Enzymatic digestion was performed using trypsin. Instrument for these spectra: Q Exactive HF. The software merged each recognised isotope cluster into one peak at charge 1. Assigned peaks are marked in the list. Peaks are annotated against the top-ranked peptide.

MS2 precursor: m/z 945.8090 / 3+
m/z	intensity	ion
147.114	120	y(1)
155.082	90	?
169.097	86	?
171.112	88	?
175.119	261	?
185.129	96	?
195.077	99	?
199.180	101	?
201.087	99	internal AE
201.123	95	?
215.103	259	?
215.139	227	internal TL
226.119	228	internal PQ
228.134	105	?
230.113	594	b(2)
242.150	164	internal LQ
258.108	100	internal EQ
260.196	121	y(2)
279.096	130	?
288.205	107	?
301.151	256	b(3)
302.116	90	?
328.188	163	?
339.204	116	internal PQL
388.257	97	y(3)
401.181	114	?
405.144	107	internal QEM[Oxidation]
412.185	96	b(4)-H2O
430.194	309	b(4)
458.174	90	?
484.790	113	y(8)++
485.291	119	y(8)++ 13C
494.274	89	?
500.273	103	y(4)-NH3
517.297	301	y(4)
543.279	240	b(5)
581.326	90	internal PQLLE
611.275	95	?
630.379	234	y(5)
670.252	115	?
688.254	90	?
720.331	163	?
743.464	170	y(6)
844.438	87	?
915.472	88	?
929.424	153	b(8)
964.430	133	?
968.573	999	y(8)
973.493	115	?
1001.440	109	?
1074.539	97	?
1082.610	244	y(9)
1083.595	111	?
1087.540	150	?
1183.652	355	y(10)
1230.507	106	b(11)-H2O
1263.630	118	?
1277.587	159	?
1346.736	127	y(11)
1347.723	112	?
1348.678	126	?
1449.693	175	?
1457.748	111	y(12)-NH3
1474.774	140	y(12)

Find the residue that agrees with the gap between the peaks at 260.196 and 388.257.
The spacing of 128.061 matches glutamine (Q), whose residue mass is 128.059.

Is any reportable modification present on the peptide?
Yes, report oxidation on M9.

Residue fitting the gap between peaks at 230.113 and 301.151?
The observed gap, 71.038, agrees with the residue mass of alanine (A), 71.037.

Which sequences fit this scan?
TQAEIEQEM[Oxidation]ATLQYTNPQLLEQLK, confident, 99%

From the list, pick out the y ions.
y1, y2, y3, y4, y5, y6, y8, y9, y10, y11 and y12.

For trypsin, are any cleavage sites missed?
Missed sites: 0.